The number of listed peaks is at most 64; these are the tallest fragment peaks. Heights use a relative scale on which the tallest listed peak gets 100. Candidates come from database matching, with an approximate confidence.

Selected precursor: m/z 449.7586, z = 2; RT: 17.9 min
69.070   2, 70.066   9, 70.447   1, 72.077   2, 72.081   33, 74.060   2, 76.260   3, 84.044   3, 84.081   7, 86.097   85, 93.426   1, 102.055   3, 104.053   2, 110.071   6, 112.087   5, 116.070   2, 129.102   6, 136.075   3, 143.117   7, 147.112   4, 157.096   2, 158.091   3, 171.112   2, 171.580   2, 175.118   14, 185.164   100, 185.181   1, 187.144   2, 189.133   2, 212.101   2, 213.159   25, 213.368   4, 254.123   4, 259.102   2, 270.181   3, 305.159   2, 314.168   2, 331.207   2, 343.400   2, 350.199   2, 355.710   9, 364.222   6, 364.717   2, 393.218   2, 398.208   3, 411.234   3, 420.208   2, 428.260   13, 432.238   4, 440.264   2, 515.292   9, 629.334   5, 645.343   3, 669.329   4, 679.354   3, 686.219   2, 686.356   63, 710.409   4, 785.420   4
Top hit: LVGNSPGVR [confident]
Modified residues: none
Molecular formula: C38H67N13O12
Calculated monoisotopic mass: 897.5032 Da
Error: -0.6 ppm
Bonds covered: 7 of 8
Precursor neutral mass: 897.503 Da
Residues the ladder does not order: G7-V8
Peak annotations:
185.164 → a2
86.097 → imm(L/I)
686.356 → y7
72.081 → imm(V)
213.159 → b2
175.118 → y1
428.260 → y4
515.292 → y5
70.066 → imm(P)
129.102 → int(VG-CO)
629.334 → y6
112.087 → imm(R-NH3)
785.420 → y8
669.329 → y7-NH3
411.234 → y4-NH3
270.181 → b3
158.091 → y1-NH3
331.207 → y3
157.096 → int(VG)
393.218 → y8++
259.102 → int(GNS)

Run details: This sample is of Maribacter sp. MAR_2009_72 origin. Recorded for this sample: strain: MAR_2009_72 (DSM 29384); material: cells; medium: HaHa_100V with 0.3 g/L casamino acids; treatment: galactose; dose: 2 g/L; time: harvest at OD600 0.25. Protein digestion was performed with trypsin. Precursors were fragmented using HCD; instrument: Q Exactive HF.